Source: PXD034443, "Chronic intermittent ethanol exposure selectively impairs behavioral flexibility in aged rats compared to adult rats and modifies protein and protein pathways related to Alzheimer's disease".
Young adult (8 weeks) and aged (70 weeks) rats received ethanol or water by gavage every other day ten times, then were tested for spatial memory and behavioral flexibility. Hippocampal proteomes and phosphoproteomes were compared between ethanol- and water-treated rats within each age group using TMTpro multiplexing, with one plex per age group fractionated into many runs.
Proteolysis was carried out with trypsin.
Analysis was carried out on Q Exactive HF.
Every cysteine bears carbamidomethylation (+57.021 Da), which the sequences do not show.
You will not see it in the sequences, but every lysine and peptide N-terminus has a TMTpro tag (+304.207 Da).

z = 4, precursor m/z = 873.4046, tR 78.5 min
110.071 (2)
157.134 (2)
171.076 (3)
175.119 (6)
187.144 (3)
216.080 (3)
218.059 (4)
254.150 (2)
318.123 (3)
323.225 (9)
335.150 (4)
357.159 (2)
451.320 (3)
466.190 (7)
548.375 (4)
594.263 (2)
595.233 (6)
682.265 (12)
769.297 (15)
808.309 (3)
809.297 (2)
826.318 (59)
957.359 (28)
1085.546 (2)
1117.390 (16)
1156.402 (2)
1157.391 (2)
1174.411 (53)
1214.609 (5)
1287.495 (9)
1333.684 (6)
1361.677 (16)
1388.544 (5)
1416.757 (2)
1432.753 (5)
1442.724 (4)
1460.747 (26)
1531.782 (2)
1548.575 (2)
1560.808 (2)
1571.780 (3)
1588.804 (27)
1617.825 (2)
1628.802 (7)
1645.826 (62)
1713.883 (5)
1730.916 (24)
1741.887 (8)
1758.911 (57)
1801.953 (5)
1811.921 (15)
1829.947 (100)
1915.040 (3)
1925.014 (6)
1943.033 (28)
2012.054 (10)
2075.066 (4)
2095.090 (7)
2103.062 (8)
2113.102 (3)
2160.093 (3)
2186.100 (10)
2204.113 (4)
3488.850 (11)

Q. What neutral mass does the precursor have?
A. 3489.589 Da = 4 × (m/z − 1.00728).

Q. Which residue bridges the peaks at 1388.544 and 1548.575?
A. The spacing of 160.031 matches cysteine (C) with carbamidomethylation, whose residue mass is 160.031.

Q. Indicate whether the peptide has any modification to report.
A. No.

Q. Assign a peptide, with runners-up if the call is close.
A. NDLNHSTQFVQGLALCTLGCMGSSEMCR, 99%

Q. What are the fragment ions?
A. 1829.947 is b14 | 1645.826 is b12 | 826.318 is y7 | 1758.911 is b13 | 1174.411 is y10 | 1943.033 is b15 | 957.359 is y8 | 1588.804 is b11 | 1460.747 is b10 | 1730.916 is a13 | 1117.390 is y9 | 1361.677 is b9 | 1811.921 is b14-H2O | 769.297 is y6 | 682.265 is y5 | 2186.100 is b17-H2O | 1287.495 is y11 | 1741.887 is b13-NH3 | 2103.062 is b16 | 1628.802 is b12-NH3 | 466.190 is y3 | 1333.684 is a9 | 175.119 is y1 | 595.233 is y4 | 1925.014 is b15-H2O | 1388.544 is y12 | 1432.753 is a10 | 1801.953 is a14 | 1214.609 is b8 | 2204.113 is b17 | 218.059 is int(GC) | 2075.066 is a16 | 335.150 is y2 | 1442.724 is b10-H2O | 1915.040 is a15 | 1571.780 is b11-NH3 | 318.123 is y2-NH3 | 808.309 is y7-H2O | 1560.808 is a11 | 1617.825 is a12 | 1548.575 is y13 | 1156.402 is y10-H2O | 110.071 is H immonium | 1157.391 is y10-NH3 | 809.297 is y7-NH3